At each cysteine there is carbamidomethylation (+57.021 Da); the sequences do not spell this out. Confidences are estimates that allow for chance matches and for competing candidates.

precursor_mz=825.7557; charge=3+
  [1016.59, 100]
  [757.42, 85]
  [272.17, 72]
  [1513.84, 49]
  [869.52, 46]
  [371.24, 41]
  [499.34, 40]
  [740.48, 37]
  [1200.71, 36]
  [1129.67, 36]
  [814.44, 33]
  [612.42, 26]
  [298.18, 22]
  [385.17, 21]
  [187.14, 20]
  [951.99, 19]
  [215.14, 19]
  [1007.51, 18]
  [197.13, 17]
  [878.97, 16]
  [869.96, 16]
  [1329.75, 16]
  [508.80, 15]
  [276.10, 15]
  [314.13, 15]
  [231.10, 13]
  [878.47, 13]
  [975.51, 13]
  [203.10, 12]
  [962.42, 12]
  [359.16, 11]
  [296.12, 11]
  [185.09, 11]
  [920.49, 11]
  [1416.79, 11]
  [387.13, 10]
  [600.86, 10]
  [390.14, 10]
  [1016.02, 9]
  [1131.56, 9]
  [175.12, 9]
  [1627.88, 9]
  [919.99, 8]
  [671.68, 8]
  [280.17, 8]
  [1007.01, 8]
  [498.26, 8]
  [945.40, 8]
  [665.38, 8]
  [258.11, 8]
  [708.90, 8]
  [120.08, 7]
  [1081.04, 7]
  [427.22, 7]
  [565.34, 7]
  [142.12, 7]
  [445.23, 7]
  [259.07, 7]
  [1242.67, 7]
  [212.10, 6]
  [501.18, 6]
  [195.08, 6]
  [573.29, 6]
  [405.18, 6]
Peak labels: y1 +R (175.12), y2 +P (272.17), y3 +V (371.24), y4 +K (499.34), y5 +I (612.42), y6 +Q (740.48), y7 +E (869.52), y8 +F (1016.59), y8^2 (508.80), y9 +I (1129.67), y9^2 (565.34), y10 +A (1200.71), y10^2 (600.86), y11 +E (1329.75), y11^2 (665.38), y12 +S (1416.79), y12^2 (708.90), y13 +P (1513.84), y13^2 (757.42), y14 +N (1627.88), y14^2 (814.44), y15^2 +Q (878.47), y16^2 +M[Oxidation] (951.99), y17^2 +Q (1016.02), b2 +LT (215.14), b4 +TE (445.23), b5 +Q (573.29), b8 +M[Oxidation]QN (962.42), y15-NH3^2 (869.96), y16-CH4SO^2 (919.99), y17-H2O^2 (1007.01), y17-NH3^2 (1007.51), b2-H2O (197.13), b3-H2O (298.18), b4-H2O (427.22), b8-NH3 (945.40), a2 (187.14), internal PS (185.09), internal TT (203.10), internal NP (212.10), internal TE (231.10), internal EQ (258.11), internal QM[Oxidation] (276.10), internal PSE-H2O (296.12), internal PSE (314.13), internal TEQ (359.16), internal PSEA (385.17), internal M[Oxidation]QN (390.14), internal FEQ (405.18), internal PSEAI (498.26), imm F (120.08), y15^2 isotope (878.97), y16-CH4SO^2 isotope (920.49)
Best candidate: LTTEQM[Oxidation]QNPSEAIFEQIKVPR (0.99)
Mods: oxidation on M6; Elemental formula: C107H175N29O36S; Explained intensity: 92%; Residues whose order the peaks leave open: L1-T2, T3-E4

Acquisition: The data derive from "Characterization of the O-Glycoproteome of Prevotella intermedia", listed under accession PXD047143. The specimen is from Prevotella intermedia ATCC 25611 = DSM 20706. Experimental condition: strain: ATCC 25611. The proteins had been digested by trypsin. The mass spectrometer used for acquisition was Orbitrap Fusion Lumos.